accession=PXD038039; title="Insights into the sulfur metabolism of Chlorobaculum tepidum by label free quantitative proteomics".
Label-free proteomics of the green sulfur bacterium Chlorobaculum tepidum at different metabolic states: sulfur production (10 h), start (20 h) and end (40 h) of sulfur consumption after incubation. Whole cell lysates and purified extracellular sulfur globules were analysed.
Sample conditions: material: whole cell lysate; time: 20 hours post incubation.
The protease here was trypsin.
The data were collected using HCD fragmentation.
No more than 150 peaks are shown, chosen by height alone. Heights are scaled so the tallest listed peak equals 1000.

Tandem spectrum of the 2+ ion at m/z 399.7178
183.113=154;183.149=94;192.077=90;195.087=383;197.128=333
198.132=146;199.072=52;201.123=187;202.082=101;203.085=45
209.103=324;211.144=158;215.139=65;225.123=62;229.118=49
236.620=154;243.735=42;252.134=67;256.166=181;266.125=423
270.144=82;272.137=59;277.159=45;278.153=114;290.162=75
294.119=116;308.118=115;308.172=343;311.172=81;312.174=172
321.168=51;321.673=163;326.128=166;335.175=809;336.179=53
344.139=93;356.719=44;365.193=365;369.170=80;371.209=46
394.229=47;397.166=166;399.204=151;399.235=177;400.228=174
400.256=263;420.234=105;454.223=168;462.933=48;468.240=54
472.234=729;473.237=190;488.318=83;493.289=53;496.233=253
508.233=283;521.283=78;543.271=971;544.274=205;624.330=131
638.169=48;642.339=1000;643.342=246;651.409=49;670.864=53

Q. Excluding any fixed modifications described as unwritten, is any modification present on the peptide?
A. No modifications to list.

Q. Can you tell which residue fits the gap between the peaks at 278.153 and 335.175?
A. Peak-to-peak difference 57.022; matches glycine (G), residue mass 57.021.

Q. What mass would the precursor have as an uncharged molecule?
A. Neutral mass: 797.421 Da; formula: (m/z − 1.00728) × 2.

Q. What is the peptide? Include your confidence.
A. GVVAHGMK
Confidence: 0.99

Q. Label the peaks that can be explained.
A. 195.087 -> internal HG; 209.103 -> internal AH; 236.620 -> y4^2+; 256.166 -> b3; 266.125 -> internal AHG; 272.137 -> y5^2+; 278.153 -> y2; 308.172 -> internal VAH; 321.673 -> y6^2+; 326.128 -> internal HGM; 335.175 -> y3; 336.179 -> y3 isotope; 365.193 -> internal VAHG; 371.209 -> y7^2+; 397.166 -> internal AHGM; 454.223 -> y4-18; 472.234 -> y4; 473.237 -> y4 isotope; 493.289 -> a6; 521.283 -> b6; 543.271 -> y5; 544.274 -> y5 isotope; 642.339 -> y6; 643.342 -> y6 isotope

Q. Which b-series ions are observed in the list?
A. b3 and b6.

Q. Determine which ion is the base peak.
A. Identity of m/z 642.339: y6 - the last 6 residues (VAHGMK), charge 1+.